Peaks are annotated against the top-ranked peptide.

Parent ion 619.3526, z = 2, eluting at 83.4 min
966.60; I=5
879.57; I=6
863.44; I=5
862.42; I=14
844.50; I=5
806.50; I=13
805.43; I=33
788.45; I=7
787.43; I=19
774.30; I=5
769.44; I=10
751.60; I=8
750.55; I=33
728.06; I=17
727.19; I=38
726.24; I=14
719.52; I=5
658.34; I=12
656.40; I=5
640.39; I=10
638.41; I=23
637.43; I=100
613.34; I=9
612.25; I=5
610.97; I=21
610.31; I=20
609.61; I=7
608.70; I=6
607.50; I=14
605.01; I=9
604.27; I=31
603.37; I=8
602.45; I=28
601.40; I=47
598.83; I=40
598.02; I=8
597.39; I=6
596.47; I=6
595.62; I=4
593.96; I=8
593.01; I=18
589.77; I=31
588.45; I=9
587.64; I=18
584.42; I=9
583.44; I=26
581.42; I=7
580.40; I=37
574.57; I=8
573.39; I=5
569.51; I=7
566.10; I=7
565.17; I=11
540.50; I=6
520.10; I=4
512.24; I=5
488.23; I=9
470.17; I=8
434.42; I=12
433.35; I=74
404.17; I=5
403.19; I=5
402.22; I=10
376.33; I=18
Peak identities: 376.33 -> y1, 433.35 -> y2, 434.42 -> y2 M+1, 488.23 -> b5, 540.50 -> y8^2, 573.39 -> a6, 580.40 -> y3, 581.42 -> y3 M+1, 583.44 -> b6-18, 584.42 -> b6-18 M+1, 601.40 -> b6, 610.31 -> precursor-18^2, 637.43 -> y4, 638.41 -> y4 M+1, 640.39 -> b7-18, 658.34 -> b7, 750.55 -> y5, 751.60 -> y5 M+1, 787.43 -> b8-18, 788.45 -> b8-18 M+1, 805.43 -> b8, 806.50 -> b8 M+1, 844.50 -> b9-18, 862.42 -> b9, 863.44 -> b9 M+1, 879.57 -> y6, 966.60 -> y7
Possible peptides:
#1 ASLSEIGFGK(+229.16): confident
Modifications: a TMT 6/10/11-plex tag on K10 | Formula: C53[13C]4H93N12[15N]O17 | Calculated monoisotopic mass: 1236.6917 Da | Cleavages seen: 8 of 9 | Protein match: Cyclin-dependent kinase 17 (CDK17, Q00537) | Residues: 179-188 | Precursor neutral mass: 1236.691 Da | Residues the ladder does not order: A1-S2

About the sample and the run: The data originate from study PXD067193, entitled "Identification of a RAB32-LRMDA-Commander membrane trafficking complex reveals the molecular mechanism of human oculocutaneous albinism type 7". Sample organism: Homo sapiens. The digesting enzyme was trypsin. Frag. method: CID. MS2 resolution: low (0.5 m/z tolerance).